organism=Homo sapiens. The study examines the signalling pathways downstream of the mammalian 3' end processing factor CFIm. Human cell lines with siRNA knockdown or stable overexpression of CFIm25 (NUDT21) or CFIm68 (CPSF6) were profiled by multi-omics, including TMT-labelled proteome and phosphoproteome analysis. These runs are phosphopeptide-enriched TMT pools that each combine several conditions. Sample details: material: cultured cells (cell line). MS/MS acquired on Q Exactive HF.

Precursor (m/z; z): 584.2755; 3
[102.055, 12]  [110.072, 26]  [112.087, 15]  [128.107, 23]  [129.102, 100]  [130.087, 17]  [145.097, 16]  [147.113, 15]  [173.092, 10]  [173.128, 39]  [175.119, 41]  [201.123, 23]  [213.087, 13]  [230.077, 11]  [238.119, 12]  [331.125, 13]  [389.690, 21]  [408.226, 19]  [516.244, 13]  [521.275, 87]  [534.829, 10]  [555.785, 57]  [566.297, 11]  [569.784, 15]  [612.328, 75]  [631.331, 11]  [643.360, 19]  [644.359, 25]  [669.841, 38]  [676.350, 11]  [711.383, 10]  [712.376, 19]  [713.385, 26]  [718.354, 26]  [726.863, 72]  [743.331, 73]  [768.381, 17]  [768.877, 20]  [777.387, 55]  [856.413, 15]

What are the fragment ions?
y1 +R at 175.119, y8^2 at 408.226, y10^2 +PE at 521.275, b2 +VT at 201.123, y7-NH3 at 711.383, y11-H3PO4^2 at 555.785, y12-H3PO4^2 at 612.328, y13-H3PO4^2 at 669.841, y14-H3PO4^2 at 726.863, y15-H3PO4^2 at 777.387, a2 at 173.128, int ND at 230.077, int TND at 331.125, Imm-E at 102.055, Imm-R-NH3 at 112.087

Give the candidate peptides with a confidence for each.
VTNDIS(+79.97)PESSPGVGRR
Confidence: 99%

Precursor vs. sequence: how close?
Theoretical m/z 584.2755; mass error 0.0 ppm.

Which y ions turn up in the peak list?
y1, y8 and y10.

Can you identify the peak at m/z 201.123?
The signal at m/z 201.123 is annotated b2: the first 2 residues (VT), charge 1+.

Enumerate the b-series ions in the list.
b2.